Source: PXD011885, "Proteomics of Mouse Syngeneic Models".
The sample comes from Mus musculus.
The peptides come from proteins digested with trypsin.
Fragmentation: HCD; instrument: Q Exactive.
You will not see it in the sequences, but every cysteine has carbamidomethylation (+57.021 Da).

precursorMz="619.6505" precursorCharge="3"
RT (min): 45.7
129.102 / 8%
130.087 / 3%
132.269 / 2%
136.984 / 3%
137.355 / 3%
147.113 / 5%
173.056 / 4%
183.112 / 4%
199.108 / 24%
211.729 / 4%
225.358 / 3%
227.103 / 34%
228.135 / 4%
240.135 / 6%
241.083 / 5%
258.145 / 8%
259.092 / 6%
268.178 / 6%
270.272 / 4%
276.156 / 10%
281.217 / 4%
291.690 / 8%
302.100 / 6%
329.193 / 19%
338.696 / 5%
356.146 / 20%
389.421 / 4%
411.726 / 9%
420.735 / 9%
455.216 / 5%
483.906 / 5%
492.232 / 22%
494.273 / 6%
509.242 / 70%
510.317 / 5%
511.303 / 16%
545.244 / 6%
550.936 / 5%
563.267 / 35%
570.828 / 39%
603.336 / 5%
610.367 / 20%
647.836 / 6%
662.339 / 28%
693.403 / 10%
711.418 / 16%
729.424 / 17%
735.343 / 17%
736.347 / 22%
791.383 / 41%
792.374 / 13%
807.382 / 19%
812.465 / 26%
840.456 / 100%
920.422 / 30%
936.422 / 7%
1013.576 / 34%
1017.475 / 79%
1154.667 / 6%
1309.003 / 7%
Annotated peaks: 147.113 (y1), 276.156 (y2), 492.232 (y4), 563.267 (y5), 662.339 (y6), 791.383 (y7), 920.422 (y8), 1017.475 (y9), 509.242 (y9^2), 511.303 (b4), 610.367 (b5), 711.418 (b6), 840.456 (b7), 420.735 (b7^2), 647.836 (b11^2), 129.102 (y1-H2O), 130.087 (y1-NH3), 258.145 (y2-H2O), 268.178 (b2-NH3), 494.273 (b4-NH3), 693.403 (b6-H2O), 411.726 (b7-H2O^2), 812.465 (a7), 199.108 (int PE-CO), 227.103 (int PE), 241.083 (int EE-H2O), 259.092 (int EE), 356.146 (int EPE), 455.216 (int PEEV)
Top hit: KRPEVTEPEEVASEEK (very high, 99%)
PTMs: none
Monoisotopic mass: 1855.9163 Da
Matched intensity: 69%
Bonds covered: 11 of 15
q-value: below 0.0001
Taxon: Mus musculus
Neutral mass: 1855.930 Da
Stretches of unproven order: K1-E4, S13-E14